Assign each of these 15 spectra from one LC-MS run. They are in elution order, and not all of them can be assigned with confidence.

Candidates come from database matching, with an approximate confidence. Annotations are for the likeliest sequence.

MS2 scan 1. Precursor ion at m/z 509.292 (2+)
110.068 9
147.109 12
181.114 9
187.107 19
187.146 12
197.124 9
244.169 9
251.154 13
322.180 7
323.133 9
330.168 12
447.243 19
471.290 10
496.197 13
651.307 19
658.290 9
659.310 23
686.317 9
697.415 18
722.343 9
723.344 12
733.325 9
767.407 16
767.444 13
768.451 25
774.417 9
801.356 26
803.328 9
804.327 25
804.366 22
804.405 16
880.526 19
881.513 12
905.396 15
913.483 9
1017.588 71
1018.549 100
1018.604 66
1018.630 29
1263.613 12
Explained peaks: 244.17 [y2 +PK], 471.29 [y4 +VQ], 767.44 [y7 +APQ], 880.53 [y8 +L], 251.15 [b2 +HL], 774.42 [b7], 1017.59 [precursor]
Best match: HLAPQVQPK
Reliability: 0.55
Observed mass: 1016.569 Da

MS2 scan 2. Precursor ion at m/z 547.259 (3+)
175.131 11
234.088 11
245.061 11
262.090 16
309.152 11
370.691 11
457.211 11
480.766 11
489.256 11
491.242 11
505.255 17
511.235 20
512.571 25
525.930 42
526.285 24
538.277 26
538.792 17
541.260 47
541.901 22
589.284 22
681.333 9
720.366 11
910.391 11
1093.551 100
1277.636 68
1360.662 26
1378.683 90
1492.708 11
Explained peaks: 480.77 [y8++], 538.28 [y9++ +D], 1277.64 [y11 +TT], 1378.68 [y12 +T], 1492.71 [y13 +N], 262.09 [b2 +M[Oxidation]N], 1360.66 [y12-H2O], 681.33 [y12-NH3++], 245.06 [b2-NH3], 234.09 [a2], 525.93 [precursor-CH4SO+++], 541.26 [precursor-H2O+++]
Best match: M[Oxidation]NTTTDQSLEATRR
Reliability: 0.70
Observed mass: 1638.755 Da

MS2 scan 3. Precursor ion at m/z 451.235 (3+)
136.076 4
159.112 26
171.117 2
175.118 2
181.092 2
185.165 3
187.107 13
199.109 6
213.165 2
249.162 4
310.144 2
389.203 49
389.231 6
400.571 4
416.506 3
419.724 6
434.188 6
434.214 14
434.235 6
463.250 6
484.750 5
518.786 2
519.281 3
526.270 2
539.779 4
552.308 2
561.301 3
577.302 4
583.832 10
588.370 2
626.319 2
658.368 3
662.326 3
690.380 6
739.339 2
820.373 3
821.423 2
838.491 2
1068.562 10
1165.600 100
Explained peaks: nothing assigned
Best match: unidentified
Observed mass: 1350.683 Da

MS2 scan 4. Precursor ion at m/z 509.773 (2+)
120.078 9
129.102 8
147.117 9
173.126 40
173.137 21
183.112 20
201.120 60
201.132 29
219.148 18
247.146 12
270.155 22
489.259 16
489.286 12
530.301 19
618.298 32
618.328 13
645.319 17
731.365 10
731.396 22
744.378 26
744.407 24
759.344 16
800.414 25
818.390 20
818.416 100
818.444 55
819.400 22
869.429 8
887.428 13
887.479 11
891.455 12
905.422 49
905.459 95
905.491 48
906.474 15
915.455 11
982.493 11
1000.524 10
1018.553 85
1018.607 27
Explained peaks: nothing assigned
Best match: no confident match
Observed mass: 1017.531 Da

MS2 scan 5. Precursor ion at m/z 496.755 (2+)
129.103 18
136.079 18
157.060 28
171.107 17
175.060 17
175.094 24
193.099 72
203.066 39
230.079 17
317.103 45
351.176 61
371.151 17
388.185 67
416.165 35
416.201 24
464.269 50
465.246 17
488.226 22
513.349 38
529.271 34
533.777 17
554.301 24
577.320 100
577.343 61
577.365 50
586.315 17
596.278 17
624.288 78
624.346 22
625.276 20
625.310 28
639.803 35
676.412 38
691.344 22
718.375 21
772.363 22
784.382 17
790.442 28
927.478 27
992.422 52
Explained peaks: 351.18 [y3 +GM[Oxidation]K], 577.34 [y5 +IL], 676.41 [y6 +V], 790.44 [y7 +N], 203.07 [b2 +SD], 317.10 [b3 +N], 529.27 [b5 +VI], 129.10 [y1-H2O], 624.35 [b6-H2O], 625.31 [b6-NH3]
Best match: SDNVILGM[Oxidation]K
Reliability: 0.60
Observed mass: 991.495 Da

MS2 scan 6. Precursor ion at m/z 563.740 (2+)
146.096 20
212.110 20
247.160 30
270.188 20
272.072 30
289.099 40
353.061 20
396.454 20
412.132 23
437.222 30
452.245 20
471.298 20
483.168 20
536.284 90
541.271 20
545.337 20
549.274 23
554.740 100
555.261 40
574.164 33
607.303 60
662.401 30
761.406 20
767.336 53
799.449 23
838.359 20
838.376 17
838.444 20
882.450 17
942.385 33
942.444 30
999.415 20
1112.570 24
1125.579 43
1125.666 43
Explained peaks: 437.22 [y3 +FDR], 536.28 [y4 +V], 767.34 [y6 +C[Carbamidomethyl]A], 838.38 [y7 +A], 289.10 [b2 +QC[Carbamidomethyl]], 272.07 [b2-NH3], 574.16 [b5-NH3], 554.74 [precursor-H2O++]
Best match: QC[Carbamidomethyl]AC[Carbamidomethyl]AVFDR
Reliability: 0.45
Observed mass: 1125.465 Da

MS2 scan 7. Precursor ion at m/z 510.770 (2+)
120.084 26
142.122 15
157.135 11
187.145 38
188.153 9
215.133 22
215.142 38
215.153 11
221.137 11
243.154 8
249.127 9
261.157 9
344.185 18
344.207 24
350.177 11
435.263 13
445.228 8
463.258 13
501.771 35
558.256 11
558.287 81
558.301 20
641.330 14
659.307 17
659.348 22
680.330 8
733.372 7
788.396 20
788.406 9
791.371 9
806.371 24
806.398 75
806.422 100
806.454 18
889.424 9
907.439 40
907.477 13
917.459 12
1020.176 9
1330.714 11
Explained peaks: 261.16 [y2 +NK], 558.29 [y5 +PAE], 659.35 [y6 +T], 806.40 [y7 +F], 907.44 [y8 +T], 215.14 [b2 +LT], 463.26 [b4 +FT], 641.33 [y6-H2O], 788.40 [y7-H2O], 889.42 [y8-H2O], 445.23 [y8-H2O++], 187.15 [a2], 435.26 [a4], 501.77 [precursor-H2O++], 249.13 [internal TF], 120.08 [imm. F]
Best match: LTFTPAENK
Reliability: 0.75
Observed mass: 1019.525 Da

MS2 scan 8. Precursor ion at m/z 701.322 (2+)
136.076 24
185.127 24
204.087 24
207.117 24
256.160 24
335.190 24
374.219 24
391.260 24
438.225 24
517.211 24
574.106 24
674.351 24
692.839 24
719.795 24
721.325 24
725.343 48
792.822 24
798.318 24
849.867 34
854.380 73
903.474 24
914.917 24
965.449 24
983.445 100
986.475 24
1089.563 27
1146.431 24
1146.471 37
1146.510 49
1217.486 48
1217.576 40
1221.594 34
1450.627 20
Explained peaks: 725.34 [y5], 854.38 [y6 +E], 983.45 [y7 +E], 1146.47 [y8 +Y], 185.13 [b2 +LA], 136.08 [imm. Y]
Best match: LAAYEENYIC[Carbamidomethyl]R
Reliability: 0.90
Monoisotopic mass: 1400.6395 Da; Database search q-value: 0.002; Observed mass: 1400.629 Da

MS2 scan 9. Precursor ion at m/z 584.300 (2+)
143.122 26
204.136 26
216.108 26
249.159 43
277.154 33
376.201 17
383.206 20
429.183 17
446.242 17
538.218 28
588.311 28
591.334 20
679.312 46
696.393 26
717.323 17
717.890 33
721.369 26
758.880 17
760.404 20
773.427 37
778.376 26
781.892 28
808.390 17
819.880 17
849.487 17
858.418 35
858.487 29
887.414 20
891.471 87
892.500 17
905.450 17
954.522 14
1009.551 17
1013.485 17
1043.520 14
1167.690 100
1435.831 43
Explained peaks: 204.14 [y2 +GK], 679.31 [y7], 778.38 [y8 +V], 891.47 [y9 +I], 446.24 [y9++], 277.15 [b2 +YI], 808.39 [b7], 249.16 [a2]
Best match: YIIVGDM[Oxidation]GVGK
Reliability: 0.45
Observed mass: 1166.585 Da

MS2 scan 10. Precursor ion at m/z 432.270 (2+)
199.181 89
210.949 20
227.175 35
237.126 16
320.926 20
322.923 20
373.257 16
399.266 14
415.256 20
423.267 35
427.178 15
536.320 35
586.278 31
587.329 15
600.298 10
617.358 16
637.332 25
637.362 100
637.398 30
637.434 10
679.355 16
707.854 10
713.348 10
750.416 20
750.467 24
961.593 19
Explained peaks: 373.26 [y3 +VVR], 536.32 [y4 +Y], 637.36 [y5 +T], 227.18 [b2 +LL], 199.18 [a2], 423.27 [precursor-H2O++]
Best match: LLTYVVR
Reliability: 0.55
Observed mass: 862.525 Da

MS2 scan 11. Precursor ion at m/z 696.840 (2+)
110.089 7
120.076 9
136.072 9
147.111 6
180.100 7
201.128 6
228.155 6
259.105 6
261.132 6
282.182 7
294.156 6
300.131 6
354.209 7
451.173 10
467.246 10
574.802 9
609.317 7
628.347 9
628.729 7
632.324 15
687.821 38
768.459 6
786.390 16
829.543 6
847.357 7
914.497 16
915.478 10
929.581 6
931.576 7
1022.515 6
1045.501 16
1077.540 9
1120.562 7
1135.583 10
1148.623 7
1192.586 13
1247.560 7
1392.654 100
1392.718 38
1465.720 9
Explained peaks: nothing assigned
Best match: no confident match
Observed mass: 1391.665 Da

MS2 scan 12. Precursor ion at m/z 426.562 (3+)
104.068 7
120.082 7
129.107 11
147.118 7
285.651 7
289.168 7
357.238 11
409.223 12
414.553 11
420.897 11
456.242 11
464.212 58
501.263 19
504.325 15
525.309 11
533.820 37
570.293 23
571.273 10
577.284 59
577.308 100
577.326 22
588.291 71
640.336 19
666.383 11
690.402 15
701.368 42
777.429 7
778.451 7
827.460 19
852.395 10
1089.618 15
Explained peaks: 464.21 [y4], 577.31 [y5 +L], 777.43 [y7 +SI], 501.26 [b5], 588.29 [b6 +S], 701.37 [b7 +I], 570.29 [b6-H2O], 571.27 [b6-NH3], 285.65 [b6-H2O++], 456.24 [b9-H2O++]
Best match: KEGVSSILDMAK
Reliability: 0.80
Observed mass: 1276.664 Da

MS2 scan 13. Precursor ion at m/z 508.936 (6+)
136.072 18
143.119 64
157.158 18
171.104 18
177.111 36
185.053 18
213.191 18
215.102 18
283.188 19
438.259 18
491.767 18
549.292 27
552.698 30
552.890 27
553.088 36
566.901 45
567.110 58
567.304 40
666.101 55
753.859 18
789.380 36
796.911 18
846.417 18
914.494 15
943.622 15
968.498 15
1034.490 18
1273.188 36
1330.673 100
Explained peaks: nothing assigned
Best match: not identified
Observed mass: 3047.572 Da

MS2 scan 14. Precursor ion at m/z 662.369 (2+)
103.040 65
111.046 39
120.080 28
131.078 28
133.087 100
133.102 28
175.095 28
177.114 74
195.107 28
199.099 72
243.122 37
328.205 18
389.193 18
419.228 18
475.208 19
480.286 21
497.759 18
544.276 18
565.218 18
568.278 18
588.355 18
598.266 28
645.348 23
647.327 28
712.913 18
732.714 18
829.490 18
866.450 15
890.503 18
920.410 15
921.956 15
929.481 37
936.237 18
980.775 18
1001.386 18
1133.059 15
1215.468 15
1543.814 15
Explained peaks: nothing assigned
Best match: unassigned
Observed mass: 1322.723 Da

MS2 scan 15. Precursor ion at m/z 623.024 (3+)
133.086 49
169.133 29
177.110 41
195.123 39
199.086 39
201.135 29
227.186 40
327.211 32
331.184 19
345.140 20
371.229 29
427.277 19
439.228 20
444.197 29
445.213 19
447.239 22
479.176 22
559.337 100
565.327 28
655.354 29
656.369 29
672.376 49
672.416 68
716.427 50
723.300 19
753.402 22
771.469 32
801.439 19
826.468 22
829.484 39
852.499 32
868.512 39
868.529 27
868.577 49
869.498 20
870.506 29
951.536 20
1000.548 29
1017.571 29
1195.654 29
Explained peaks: 672.42 [y6], 771.47 [y7 +V], 868.53 [y8 +P], 656.37 [b6], 870.51 [b8 +LT], 1195.65 [b11 +EPV], 655.35 [y12-NH3++], 852.50 [b8-H2O]
Best match: ILVTNDLTEPVLAEAIR
Reliability: 0.65
Observed mass: 1866.050 Da

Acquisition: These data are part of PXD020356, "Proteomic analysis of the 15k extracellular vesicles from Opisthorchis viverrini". Derived from Opisthorchis viverrini. Recorded for this sample: material: extracellular vesicles pelleting at 15,000 g (microvesicles); extract: EV cargo (luminal) proteins. The peptides come from proteins digested with trypsin. Analysis was carried out on TripleTOF 6600.